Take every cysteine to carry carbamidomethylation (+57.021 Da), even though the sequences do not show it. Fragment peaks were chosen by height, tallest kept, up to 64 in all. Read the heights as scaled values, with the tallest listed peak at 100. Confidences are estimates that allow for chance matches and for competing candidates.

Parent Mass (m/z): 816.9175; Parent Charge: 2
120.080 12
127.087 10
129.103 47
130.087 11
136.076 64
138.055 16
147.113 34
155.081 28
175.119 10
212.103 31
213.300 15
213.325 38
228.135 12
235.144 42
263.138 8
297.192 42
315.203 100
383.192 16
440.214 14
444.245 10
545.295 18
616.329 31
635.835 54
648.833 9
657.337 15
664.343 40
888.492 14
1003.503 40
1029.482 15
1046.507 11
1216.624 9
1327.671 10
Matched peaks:
147.113,y1 +K
315.203,y3 +PA
444.245,y4 +E
545.295,y5 +T
616.329,y6 +A
1003.503,y10
635.835,y13++ +PGL
1327.671,y14 +G
664.343,y14++
129.103,y1-H2O
130.087,y1-NH3
297.192,y3-H2O
127.087,int GP-CO
155.081,int GP
212.103,int GPG
383.192,int PGLD
136.076,imm Y
Ranked matches:
- [+43.0058]-VYGPGLDSGKATEPAK (confidence 80%)
- something else (confidence 20%)
Precursor neutral mass: 1631.820 Da

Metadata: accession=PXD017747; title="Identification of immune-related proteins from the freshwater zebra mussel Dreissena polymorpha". Taxonomy: Dreissena polymorpha. Protease for the digest: trypsin. Acquisition instrument: Q Exactive HF.